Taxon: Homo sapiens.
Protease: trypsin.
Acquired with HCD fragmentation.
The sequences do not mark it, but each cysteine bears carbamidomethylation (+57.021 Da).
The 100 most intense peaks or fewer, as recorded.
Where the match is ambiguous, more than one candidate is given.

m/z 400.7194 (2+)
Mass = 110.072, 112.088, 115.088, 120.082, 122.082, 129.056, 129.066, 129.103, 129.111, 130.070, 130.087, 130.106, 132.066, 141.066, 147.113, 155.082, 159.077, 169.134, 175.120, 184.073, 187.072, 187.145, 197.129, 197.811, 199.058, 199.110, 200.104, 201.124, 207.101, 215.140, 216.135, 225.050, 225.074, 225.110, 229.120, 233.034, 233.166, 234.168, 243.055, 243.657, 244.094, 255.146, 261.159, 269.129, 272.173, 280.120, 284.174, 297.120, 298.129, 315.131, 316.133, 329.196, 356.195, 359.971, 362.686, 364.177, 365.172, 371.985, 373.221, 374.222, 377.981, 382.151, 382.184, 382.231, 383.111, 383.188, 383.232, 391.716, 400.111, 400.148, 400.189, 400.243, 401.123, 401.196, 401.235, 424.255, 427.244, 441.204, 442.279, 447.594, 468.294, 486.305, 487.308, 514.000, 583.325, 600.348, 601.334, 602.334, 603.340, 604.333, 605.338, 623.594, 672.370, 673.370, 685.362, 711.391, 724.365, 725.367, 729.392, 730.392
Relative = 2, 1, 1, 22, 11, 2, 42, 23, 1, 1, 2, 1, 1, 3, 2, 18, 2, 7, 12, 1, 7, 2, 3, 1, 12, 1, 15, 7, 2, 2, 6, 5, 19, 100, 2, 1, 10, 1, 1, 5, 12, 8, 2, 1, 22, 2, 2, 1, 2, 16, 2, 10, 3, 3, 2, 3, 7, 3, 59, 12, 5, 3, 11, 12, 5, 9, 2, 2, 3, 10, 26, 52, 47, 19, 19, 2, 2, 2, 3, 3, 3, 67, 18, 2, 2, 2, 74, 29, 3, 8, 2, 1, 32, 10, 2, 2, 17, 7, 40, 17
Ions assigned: 175.120 [y1 +R], 272.173 [y2 +P], 373.221 [y3 +T], 486.305 [y4 +I], 243.657 [y4²⁺], 601.334 [y5 +N[Deamidated]], 672.370 [y6 +A], 729.392 [y7 +G], 129.066 [b2 +AG], 200.104 [b3 +A], 315.131 [b4 +N[Deamidated]], 255.146 [y2-NH3], 356.195 [y3-NH3], 468.294 [y4-H2O], 583.325 [y5-H2O], 297.120 [b4-H2O], 391.716 [prec-H2O²⁺], 159.077 [AN[Deamidated]-CO internal], 187.072 [AN[Deamidated] internal], 187.145 [IT-CO internal], 197.129 [IT-H2O internal], 199.110 [TP internal], 201.124 [N[Deamidated]I-CO internal], 215.140 [IT internal], 229.120 [N[Deamidated]I internal], 244.094 [GAN[Deamidated] internal], 112.088 [imm. R-NH3], 130.070 [b2+i], 316.133 [b4+i], 374.222 [y3+i], 487.308 [y4+i], 602.334 [y5+i], 603.340 [y5+2i], 673.370 [y6+i], 730.392 [y7+i]
Candidate sequences:
1. AGAN[Deamidated]ITPR	99%
PTMs: deamidation on N4
Elemental formula: C33H57N11O12
Monoisotopic mass: 799.4188 Da
Backbone bonds with an ion: 7 of 7
Protein: Serine/threonine-protein kinase PLK1 (PLK1, P53350)
Residues: 493-500
Taxon: Homo sapiens